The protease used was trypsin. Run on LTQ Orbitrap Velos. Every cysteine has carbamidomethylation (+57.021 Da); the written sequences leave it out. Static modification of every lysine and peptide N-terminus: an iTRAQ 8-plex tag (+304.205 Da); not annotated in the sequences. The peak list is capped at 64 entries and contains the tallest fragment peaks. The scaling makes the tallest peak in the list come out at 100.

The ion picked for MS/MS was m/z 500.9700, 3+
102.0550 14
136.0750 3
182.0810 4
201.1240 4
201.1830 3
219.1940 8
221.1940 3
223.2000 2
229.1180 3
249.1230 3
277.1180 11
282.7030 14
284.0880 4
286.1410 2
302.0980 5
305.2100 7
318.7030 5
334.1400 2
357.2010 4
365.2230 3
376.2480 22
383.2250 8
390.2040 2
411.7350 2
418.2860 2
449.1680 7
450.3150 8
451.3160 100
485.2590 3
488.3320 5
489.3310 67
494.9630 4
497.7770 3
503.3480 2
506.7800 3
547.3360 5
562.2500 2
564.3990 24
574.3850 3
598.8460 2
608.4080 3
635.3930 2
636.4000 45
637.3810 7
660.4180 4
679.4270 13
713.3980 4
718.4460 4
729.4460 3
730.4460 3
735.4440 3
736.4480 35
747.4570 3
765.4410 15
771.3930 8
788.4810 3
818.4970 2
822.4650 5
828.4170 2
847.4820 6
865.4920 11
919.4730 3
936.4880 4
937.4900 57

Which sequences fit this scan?
ALFQ[Deamidated]GDLK
Chance of being right: 99%

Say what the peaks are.
451.3160 y1 | 564.3990 y2 | 282.7030 y2++ | 679.4270 y3 | 736.4480 y4 | 865.4920 y5 | 506.7800 y6++ | 376.2480 b1 | 489.3310 b2 | 636.4000 b3 | 765.4410 b4 | 822.4650 b5 | 937.4900 b6 | 847.4820 y5-H2O | 497.7770 y6-H2O++ | 919.4730 b6-H2O | 608.4080 a3 | 494.9630 precursor-H2O+++ | 201.1240 internal DL-CO | 229.1180 internal DL | 249.1230 internal FQ[Deamidated]-CO | 277.1180 internal FQ[Deamidated] | 286.1410 internal GDL | 302.0980 internal Q[Deamidated]GD | 334.1400 internal FQ[Deamidated]G | 449.1680 internal FQ[Deamidated]GD | 305.2100 intact tag

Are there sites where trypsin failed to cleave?
The peptide contains none.

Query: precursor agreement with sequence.
Referenced to the computed m/z of 500.9676, the error is +4.8 ppm.